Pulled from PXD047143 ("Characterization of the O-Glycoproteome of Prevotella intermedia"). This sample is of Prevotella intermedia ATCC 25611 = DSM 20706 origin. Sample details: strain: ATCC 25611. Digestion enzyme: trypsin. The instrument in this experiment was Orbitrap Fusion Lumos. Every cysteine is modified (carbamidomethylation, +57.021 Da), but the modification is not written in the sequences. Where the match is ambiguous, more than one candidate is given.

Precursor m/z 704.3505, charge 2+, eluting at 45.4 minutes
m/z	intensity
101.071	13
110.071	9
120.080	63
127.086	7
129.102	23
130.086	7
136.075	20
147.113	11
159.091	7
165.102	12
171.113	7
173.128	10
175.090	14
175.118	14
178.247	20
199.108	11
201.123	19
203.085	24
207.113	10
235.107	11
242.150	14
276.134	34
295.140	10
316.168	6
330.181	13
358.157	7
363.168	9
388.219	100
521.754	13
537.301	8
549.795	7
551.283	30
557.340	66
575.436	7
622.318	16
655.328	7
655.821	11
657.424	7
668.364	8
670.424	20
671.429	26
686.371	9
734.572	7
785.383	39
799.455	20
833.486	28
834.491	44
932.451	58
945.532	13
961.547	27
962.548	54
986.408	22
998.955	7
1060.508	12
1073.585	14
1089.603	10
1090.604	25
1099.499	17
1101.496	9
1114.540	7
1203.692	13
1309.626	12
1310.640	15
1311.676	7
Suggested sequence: LSFQFYAYPGSK (0.99)
PTMs: none
Chemical formula: C69H94N14O18
Theoretical neutral mass: 1406.6871 Da
Bonds covered: 8 of 11
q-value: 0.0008
Order taken from the database: L1-S2, P9-S11
Fragment matches: {"101.071": "immonium Q", "120.080": "immonium F", "129.102": "y1-H2O", "130.086": "y1-NH3", "136.075": "immonium Y", "147.113": "y1", "173.128": "a2", "201.123": "b2", "330.181": "b3-H2O", "363.168": "internal SFQ", "388.219": "y4", "521.754": "y9-H2O^2", "551.283": "y5", "622.318": "y6", "785.383": "y7", "932.451": "y8", "1060.508": "y9"}
Probable second peptide in the scan: AMLQQYLPSVVR, charge 2, m/z 702.88; its peaks: y1 175.118, b2 203.085, b3 316.168, y5 557.340, y6 670.424, y7 833.486, y8 961.547, y9 1089.603